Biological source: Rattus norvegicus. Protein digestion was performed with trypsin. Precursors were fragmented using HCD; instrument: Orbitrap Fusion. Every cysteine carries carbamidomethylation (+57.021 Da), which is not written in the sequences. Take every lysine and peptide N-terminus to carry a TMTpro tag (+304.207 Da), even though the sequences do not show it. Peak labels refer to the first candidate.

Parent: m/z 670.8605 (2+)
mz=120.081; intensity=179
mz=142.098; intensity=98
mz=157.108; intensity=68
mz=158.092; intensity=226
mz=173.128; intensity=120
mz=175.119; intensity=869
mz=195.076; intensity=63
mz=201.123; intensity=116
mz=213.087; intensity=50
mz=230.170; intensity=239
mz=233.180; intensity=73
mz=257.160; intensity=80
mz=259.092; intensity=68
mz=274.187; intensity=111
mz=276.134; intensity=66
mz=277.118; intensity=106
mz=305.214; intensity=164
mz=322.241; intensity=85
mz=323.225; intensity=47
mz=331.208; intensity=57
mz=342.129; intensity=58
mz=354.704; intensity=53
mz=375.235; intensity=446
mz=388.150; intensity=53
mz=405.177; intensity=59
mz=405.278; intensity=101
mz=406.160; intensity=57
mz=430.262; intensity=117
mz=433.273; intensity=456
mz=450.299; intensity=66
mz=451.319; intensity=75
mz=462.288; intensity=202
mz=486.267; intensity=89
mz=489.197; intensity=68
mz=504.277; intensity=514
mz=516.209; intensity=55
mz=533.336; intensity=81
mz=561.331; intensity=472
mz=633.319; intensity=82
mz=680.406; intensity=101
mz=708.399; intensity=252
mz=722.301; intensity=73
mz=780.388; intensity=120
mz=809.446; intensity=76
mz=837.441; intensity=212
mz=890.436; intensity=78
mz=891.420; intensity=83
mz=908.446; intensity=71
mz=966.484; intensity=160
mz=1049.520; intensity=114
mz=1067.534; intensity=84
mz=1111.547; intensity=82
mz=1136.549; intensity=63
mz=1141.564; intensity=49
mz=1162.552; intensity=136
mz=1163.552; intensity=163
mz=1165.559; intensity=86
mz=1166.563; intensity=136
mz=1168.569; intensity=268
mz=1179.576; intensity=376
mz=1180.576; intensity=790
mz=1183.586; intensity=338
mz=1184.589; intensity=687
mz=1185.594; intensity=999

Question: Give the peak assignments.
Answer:
175.12,y1 +R
274.19,y2 +V
375.24,y3 +T
504.28,y4 +E
633.32,y5 +E
780.39,y6 +F
908.45,y7 +Q
433.27,b1 +Q
561.33,b2 +Q
708.40,b3 +F
837.44,b4 +E
966.48,b5 +E
1067.53,b6 +T
157.11,y1-H2O
158.09,y1-NH3
257.16,y2-NH3
486.27,y4-H2O
890.44,y7-H2O
891.42,y7-NH3
1049.52,b6-H2O
405.28,a1
533.34,a2
680.41,a3
809.45,a4
173.13,internal TV-CO
201.12,internal TV
259.09,internal EE
276.13,internal QF
277.12,internal FE
388.15,internal FEE-H2O
405.18,internal QFE
406.16,internal FEE
120.08,immonium F
305.21,whole tag

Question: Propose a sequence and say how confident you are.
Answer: QQFEETVR
Conf.: 0.99

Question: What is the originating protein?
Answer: Golgin subfamily A member 7 (Golga7, Q6AYQ1), residues 41 to 48.